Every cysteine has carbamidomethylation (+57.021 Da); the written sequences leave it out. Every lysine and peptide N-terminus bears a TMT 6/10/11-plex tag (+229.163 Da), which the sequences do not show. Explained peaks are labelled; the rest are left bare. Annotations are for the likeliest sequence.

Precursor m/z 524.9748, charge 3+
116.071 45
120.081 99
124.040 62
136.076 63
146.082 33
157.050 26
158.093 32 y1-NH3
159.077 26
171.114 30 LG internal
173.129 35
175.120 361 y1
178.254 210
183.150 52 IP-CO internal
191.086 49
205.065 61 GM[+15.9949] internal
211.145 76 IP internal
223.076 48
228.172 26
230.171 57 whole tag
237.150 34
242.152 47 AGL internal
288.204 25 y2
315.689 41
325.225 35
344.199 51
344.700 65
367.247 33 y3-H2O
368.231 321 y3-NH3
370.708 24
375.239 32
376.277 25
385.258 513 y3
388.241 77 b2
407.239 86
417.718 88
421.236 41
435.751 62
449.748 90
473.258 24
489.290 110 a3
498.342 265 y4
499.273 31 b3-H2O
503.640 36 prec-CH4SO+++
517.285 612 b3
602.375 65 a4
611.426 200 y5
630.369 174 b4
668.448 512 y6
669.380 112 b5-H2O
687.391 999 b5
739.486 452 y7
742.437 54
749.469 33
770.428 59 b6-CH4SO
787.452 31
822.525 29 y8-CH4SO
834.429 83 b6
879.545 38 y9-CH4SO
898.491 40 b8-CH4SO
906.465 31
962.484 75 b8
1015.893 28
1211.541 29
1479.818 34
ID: GTELGM[+15.9949]AGLIPLR - very high
Matched intensity: 77% | Bond coverage: 11 of 12 | Protein: Ribosomal RNA small subunit methyltransferase E (Dhaf_4296, B8FUN1) | Neutral mass: 1571.903 Da | Order not shown by the fragments: G1-T2

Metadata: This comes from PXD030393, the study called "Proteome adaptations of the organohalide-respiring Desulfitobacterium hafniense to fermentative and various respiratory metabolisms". Species of origin: Desulfitobacterium hafniense DCB-2. Sample conditions: strain: DCB-2; material: cells; extract: OFF-Gel peptide fraction; fraction: 08. Protease used: trypsin. Spectra were acquired by HCD fragmentation; the instrument was Orbitrap Fusion Lumos.